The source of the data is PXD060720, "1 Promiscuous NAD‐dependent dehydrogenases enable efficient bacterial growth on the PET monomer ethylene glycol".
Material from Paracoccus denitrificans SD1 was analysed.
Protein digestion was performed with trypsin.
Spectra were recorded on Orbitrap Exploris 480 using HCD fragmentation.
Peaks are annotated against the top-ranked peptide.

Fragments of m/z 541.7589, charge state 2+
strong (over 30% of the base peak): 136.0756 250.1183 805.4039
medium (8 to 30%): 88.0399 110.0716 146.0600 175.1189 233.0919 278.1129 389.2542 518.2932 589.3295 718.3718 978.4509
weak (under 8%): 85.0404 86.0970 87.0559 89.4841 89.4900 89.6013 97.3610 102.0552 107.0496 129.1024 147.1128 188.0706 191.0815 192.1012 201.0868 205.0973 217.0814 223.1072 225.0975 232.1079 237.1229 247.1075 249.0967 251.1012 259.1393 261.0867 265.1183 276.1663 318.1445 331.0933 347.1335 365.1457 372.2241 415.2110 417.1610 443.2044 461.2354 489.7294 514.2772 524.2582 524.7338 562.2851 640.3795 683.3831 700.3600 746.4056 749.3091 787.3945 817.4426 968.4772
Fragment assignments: 86.0970 Imm-L/I, 87.0559 a(1)+, 102.0552 Imm-E, 136.0756 Imm-Y, 175.1189 y(1)+, 201.0868 int EA, 217.0814 int SE, 223.1072 int YS-CO, 233.0919 int YS-H2O, 250.1183 a(2)+, 251.1012 int YS, 259.1393 y(2)-NH3+, 261.0867 b(2)-NH3+, 276.1663 y(2)+, 278.1129 b(2)+, 347.1335 b(3)-H2O+, 365.1457 b(3)+, 372.2241 y(3)-NH3+, 389.2542 y(3)+, 417.1610 int SEAE, 518.2932 y(4)+, 589.3295 y(5)+, 700.3600 y(6)-H2O+, 718.3718 y(6)+, 787.3945 y(7)-H2O+, 805.4039 y(7)+
Candidate peptides:
1) NYSEAEITR [secure]
Theoretical neutral mass: 1081.5040 Da
Precursor error: -0.7 ppm
Matched intensity: 72%
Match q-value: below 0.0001
Measured neutral mass: 1081.503 Da
Residues the ladder does not order: N1-Y2